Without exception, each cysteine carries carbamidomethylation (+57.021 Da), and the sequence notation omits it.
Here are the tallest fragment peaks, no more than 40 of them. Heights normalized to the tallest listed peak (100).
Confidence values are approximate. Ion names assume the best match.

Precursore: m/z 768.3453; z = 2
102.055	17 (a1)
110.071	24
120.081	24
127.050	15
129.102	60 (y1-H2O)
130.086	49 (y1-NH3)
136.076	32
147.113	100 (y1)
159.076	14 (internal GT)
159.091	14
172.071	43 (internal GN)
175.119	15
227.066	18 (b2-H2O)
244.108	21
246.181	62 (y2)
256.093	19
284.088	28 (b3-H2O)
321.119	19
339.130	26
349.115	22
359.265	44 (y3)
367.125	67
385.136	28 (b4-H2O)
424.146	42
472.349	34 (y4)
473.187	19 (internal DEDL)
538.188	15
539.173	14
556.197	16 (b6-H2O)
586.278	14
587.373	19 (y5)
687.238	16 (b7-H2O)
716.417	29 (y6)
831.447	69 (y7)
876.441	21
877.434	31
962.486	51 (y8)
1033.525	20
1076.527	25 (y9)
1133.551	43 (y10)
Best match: EN[Deamidated]GTGNMDEDLLVK, 0.98
PTMs: deamidation on N2 | Calculated monoisotopic mass: 1534.6821 Da | Precursor error: -3.9 ppm | Share of listed intensity explained: 63% | Source protein: Condensin-2 complex subunit D3 (NCAPD3, P42695) | Organism: Homo sapiens | Observed mass: 1534.676 Da

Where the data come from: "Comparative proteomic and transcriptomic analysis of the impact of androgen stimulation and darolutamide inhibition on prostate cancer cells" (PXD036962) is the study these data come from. The analysed material came from Homo sapiens. Recorded for this sample: strain: VCaP; material: prostate cancer cell line. Protease used: trypsin. Instrument: Q Exactive Plus (fragmentation by HCD).